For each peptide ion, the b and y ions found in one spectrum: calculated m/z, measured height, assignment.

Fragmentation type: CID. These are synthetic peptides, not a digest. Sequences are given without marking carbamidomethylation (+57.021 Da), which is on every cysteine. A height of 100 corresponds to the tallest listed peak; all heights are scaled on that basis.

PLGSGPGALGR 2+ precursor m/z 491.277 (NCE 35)
175.1190 4 y1+
211.1441 19 b2+
232.1404 4 y2+
237.1452 1 y5++
268.1656 6 b3+
285.6715 2 y6++
314.1823 1 y7++
345.2245 7 y3+
355.1976 8 b4+
386.2090 11 y9++
412.2191 8 b5+
416.2616 2 y4+
442.7511 10 y10++
473.2831 44 y5+
509.2718 1 b6+
566.2933 1 b7+
570.3358 22 y6+
627.3573 23 y7+
637.3304 4 b8+
714.3893 14 y8+
750.4145 3 b9+
771.4108 100 y9+
807.4359 3 b10+
884.4948 13 y10+

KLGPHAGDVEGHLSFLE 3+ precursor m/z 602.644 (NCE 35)
242.1863 1 b2+
261.1445 6 y2+
267.1634 1 b5++
299.2078 1 b3+
302.6819 1 b6++
331.1927 1 b7++
373.1976 1 y6++
388.7061 3 b8++
396.2605 1 b4+
408.2129 1 y3+
438.2403 4 b9++
466.2296 1 y8++
495.2449 1 y4+
502.7616 2 b10++
531.2723 1 b11++
533.3195 2 b5+
573.2773 1 y10++
604.3566 1 b6+
608.3290 1 y5+
637.3066 1 y12++
656.3439 5 b13++
661.3780 1 b7+
699.8599 12 b14++
705.8361 1 y13++
745.3879 1 y6+
754.3624 1 y14++
773.3940 38 b15++
782.8732 2 y15++
802.4094 7 y7+
829.9361 100 b16++
875.4734 1 b9+
931.4520 3 y8+
1004.5160 1 b10+
1030.5204 1 y9+
1061.5375 1 b11+
1145.5474 1 y10+
1198.5963 1 b12+
1202.5688 1 y11+
1273.6060 1 y12+
1311.6804 1 b13+
1398.7124 1 b14+
1410.6648 1 y13+

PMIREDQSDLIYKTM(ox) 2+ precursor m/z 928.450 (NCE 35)
267.1009 1 y2+
342.1846 4 b3+
395.1959 32 y3+
450.2308 3 y7++
479.2266 1 b8++
498.2857 8 b4+
536.7401 18 b9++
558.2592 24 y4+
593.2820 84 b10++
615.2896 9 y10++
627.3283 5 b5+
649.8241 17 b11++
671.3433 6 y5+
731.3558 19 b12++
742.3552 38 b6+
784.4274 26 y6+
795.4033 20 b13++
814.4034 19 y13++
845.9271 95 b14++
870.4138 9 b7+
899.4543 11 y7+
957.4459 10 b8+
986.4863 4 y8+
1072.4728 55 b9+
1114.5449 16 y9+
1185.5569 18 b10+
1229.5718 6 y10+
1298.6409 100 b11+
1358.6144 3 y11+
1461.7042 50 b12+
1589.7992 16 b13+
1690.8469 1 b14+

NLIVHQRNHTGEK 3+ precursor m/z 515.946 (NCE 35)
147.1128 1 y1+
167.0921 1 y3++
228.1343 7 b2+
276.1554 1 y2+
286.1454 1 y5++
289.1765 1 b5++
333.1768 1 y3+
341.2183 9 b3+
343.1668 1 y6++
353.2057 1 b6++
421.2174 2 y7++
431.2563 1 b7++
434.2245 2 y4+
440.2867 6 b4+
485.2467 5 y8++
488.2778 5 b8++
553.7761 8 y9++
556.8073 1 b9++
571.2834 1 y5+
577.3456 2 b5+
603.3104 46 y10++
607.3311 2 b10++
635.8418 2 b11++
659.8524 100 y11++
685.3264 1 y6+
700.3631 8 b12++
705.4042 1 b6+
716.3944 4 y12++
841.4275 1 y7+
861.5054 1 b7+
969.4861 1 y8+
975.5483 1 b8+
1106.5449 1 y9+

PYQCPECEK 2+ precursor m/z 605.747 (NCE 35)
261.1234 35 b2+
276.1554 3 y2+
331.6443 4 y5++
389.1819 41 b3+
411.6597 1 y6++
436.1860 16 y3+
475.6890 10 y7++
549.2126 35 b4+
557.2206 17 y8++
565.2286 3 y4+
646.2654 1 b5+
662.2814 92 y5+
775.3079 10 b6+
822.3121 100 y6+
935.3386 5 b7+
950.3706 86 y7+
1064.3812 10 b8+
1113.4340 19 y8+

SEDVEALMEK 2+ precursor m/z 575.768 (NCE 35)
217.0819 26 b2+
276.1554 7 y2+
296.1622 1 y5++
332.1089 26 b3+
360.6835 1 y6++
407.1959 33 y3+
410.2177 1 y7++
431.1772 22 b4+
467.7311 1 y8++
520.2800 18 y4+
532.2524 5 y9++
560.2198 18 b5+
591.3171 27 y5+
631.2570 10 b6+
720.3597 65 y6+
744.3410 17 b7+
819.4280 23 y7+
875.3815 9 b8+
934.4550 100 y8+
1004.4241 9 b9+
1063.4976 1 y9+